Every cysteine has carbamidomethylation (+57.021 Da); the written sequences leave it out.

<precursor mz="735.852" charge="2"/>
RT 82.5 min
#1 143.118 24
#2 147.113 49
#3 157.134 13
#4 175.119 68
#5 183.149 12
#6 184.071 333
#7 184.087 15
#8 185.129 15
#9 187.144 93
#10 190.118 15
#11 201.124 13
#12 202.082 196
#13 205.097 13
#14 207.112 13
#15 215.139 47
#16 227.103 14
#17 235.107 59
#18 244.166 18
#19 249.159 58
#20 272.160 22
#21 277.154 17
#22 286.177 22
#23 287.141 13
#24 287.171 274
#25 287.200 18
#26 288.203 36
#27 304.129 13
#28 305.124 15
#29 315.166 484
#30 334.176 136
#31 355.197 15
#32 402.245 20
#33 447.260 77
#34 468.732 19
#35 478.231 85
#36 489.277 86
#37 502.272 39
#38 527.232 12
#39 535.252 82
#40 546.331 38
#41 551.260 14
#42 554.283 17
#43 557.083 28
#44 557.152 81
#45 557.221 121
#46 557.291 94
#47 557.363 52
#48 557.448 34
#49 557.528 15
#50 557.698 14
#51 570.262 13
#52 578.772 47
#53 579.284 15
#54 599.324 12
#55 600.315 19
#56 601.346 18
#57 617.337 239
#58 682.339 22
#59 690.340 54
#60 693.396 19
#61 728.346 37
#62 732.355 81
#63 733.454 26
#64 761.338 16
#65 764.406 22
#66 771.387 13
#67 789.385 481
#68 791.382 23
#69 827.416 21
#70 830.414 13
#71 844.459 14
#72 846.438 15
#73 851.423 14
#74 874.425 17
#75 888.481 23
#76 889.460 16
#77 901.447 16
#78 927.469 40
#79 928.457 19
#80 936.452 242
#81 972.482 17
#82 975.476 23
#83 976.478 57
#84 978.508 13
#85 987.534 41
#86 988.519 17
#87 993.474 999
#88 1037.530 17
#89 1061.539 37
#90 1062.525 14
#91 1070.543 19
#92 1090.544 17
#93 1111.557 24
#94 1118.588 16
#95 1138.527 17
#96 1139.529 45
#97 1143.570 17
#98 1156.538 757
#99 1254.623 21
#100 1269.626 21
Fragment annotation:
175.119 → y1 +R
288.203 → y2 +L
402.245 → y3 +N
489.277 → y4 +S
617.337 → y5 +Q
789.385 → y7 +GD
936.452 → y8 +F
468.732 → y8^2
993.474 → y9 +G
1156.538 → y10 +Y
578.772 → y10^2
1269.626 → y11 +I
202.082 → b2 +(carb)-SA
315.166 → b3 +I
478.231 → b4 +Y
535.252 → b5 +G
599.324 → y5-18
600.315 → y5-17
1138.527 → y10-18
570.262 → y10-17^2
184.071 → b2-18
287.171 → a3
157.134 → int AI-28
185.129 → int AI
205.097 → int GF
249.159 → int IY-28
277.154 → int IY
334.176 → int IYG
Candidates, best first:
  (carb)-SAIYGFGDQSNLR: 99%
Mods: carbamylation on the N-terminus | Molecular formula: C63H95N19O22 | Monoisotopic mass: 1469.6899 Da | Matched intensity: 70% | Bonds covered: 10 of 12 | Protein match: Saccharopine dehydrogenase-like oxidoreductase (SCCPDH, Q8NBX0) | Position in protein: 199-211 | Observed mass: 1469.689 Da

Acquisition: Species of origin: Homo sapiens. Cleavage enzyme: trypsin. Peptides were fragmented with HCD.